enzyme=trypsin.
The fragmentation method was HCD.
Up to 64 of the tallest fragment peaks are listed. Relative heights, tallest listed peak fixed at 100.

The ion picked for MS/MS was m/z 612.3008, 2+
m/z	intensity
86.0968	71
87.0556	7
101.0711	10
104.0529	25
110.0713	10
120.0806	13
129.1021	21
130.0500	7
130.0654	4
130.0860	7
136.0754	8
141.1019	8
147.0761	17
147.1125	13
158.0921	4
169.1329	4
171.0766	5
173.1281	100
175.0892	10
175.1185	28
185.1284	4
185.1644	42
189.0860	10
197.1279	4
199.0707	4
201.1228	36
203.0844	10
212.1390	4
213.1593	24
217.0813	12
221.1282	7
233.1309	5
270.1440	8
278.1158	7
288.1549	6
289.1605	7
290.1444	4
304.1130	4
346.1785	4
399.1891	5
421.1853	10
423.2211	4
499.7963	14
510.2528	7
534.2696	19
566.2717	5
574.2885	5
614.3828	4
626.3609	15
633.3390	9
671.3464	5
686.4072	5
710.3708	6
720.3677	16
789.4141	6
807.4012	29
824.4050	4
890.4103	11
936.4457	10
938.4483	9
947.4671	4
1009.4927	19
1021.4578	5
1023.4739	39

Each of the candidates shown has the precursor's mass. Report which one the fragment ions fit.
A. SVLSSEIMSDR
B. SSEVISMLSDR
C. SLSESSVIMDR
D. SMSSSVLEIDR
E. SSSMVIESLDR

Selected: C, SLSESSVIMDR.

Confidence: very strong, 99%
Peaks accounted for: 86.0968 imm(L/I); 104.0529 imm(M); 158.0921 y1-NH3; 173.1281 a2; 175.1185 y1; 185.1644 internal-VI-CO; 189.0860 internal-SE-CO; 199.0707 internal-SE-H2O; 201.1228 b2; 213.1593 internal-VI; 217.0813 internal-SE; 270.1440 b3-H2O; 288.1549 b3; 290.1444 y2; 304.1130 internal-SES; 399.1891 b4-H2O; 421.1853 y3; 534.2696 y4; 633.3390 y5; 720.3677 y6; 807.4012 y7; 936.4457 y8; 1023.4739 y9